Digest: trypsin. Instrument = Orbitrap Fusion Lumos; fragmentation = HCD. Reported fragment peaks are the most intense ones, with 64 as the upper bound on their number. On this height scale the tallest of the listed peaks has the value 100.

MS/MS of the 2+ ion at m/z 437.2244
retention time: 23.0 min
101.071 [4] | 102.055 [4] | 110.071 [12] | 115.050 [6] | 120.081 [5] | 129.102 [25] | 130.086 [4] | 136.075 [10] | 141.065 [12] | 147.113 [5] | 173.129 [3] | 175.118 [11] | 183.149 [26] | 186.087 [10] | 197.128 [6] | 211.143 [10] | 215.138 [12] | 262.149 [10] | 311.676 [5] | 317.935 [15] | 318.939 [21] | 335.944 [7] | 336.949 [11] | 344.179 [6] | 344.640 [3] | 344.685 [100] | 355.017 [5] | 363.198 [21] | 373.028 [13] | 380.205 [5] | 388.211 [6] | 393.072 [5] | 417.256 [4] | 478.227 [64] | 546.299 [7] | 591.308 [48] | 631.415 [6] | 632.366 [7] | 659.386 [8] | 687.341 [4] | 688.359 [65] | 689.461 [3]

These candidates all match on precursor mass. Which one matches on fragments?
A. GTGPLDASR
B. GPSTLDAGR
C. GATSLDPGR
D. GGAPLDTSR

D (GGAPLDTSR). How many b and y ions does each candidate match? 2 for A, 1 for B, 1 for C and 10 for D.

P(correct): 99%
Peak labels: y1 175.118; y2 262.149; y3 363.198; y4 478.227; y5 591.308; y6 688.359; y6(2+) 344.685; y7(2+) 380.205; b2 115.050; b3 186.087; internal-PL-CO 183.149; internal-PL 211.143